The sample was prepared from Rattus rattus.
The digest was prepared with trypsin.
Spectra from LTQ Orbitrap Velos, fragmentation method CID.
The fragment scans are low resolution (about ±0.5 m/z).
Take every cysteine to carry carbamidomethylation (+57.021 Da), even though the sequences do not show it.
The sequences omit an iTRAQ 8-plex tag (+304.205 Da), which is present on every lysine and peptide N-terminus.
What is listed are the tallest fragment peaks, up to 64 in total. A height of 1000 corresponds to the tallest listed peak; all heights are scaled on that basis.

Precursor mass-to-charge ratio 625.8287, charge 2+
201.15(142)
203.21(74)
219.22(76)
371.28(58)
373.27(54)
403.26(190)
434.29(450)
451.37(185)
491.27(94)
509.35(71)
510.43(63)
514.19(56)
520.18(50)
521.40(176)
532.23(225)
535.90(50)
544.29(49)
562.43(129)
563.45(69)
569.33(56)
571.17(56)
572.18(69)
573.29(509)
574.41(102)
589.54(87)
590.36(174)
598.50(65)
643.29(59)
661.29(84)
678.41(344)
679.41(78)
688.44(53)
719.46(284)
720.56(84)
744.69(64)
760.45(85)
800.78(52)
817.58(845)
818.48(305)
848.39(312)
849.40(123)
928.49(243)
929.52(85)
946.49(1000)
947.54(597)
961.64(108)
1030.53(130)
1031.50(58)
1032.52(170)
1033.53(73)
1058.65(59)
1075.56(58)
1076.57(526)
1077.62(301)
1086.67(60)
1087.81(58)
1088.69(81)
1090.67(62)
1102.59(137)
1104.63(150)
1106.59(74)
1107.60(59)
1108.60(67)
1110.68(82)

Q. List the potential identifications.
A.
1. EGVEEIDR [0.99]

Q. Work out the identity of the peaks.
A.
403.26  y3
434.29  b1
491.27  b2
514.19  y4-H2O
532.23  y4
562.43  a3
590.36  b3
643.29  y5-H2O
661.29  y5
719.46  b4
720.56  b4 M+1
760.45  y6
817.58  y7
818.48  y7 M+1
848.39  b5
849.40  b5 M+1
961.64  b6
1058.65  b7-H2O
1076.57  b7
1077.62  b7 M+1

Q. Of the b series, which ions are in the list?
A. b1, b2, b3, b4, b5, b6 and b7.

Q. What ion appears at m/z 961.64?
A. m/z 961.64 = b6; the first 6 residues (EGVEEI), charge 1+.

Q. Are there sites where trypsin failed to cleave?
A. Count: 0.